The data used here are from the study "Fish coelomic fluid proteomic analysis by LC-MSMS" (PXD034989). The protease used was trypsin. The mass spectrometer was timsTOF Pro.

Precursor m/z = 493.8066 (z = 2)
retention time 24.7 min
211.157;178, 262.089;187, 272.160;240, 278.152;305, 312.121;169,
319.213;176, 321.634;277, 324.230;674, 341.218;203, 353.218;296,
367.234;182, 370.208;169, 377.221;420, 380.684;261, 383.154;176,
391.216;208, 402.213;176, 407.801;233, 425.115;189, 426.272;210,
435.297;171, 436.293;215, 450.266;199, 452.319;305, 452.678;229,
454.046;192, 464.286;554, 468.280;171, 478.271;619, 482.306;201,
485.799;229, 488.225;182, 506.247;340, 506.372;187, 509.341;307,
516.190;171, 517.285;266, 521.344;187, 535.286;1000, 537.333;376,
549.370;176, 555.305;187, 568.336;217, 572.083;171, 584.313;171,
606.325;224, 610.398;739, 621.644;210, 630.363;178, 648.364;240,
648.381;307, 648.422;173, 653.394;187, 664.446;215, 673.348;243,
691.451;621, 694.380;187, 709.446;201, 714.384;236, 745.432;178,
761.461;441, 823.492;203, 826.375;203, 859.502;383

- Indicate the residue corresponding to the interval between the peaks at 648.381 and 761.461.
  The spacing of 113.080 matches leucine or isoleucine (L/I), whose residue mass is 113.084.

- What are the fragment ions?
  y2: 278.152
y3: 377.221
y4: 478.271
y5: 535.286
y6: 648.381
y7: 761.461
b4: 452.319
b5: 509.341
b6: 610.398
y5-18: 517.285
y6-18: 630.363
b4-17: 435.297
b7-18: 691.451
int(IGT): 272.160
int(PLI): 324.230

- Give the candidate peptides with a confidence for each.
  {"KPLIGTVMK": 0.99}

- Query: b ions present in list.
  b4, b5 and b6.

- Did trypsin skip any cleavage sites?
  No.

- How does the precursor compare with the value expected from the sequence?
  The calculated m/z is 493.8070, so the error is -0.8 ppm.

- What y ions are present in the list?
  y2, y3, y4, y5, y6 and y7.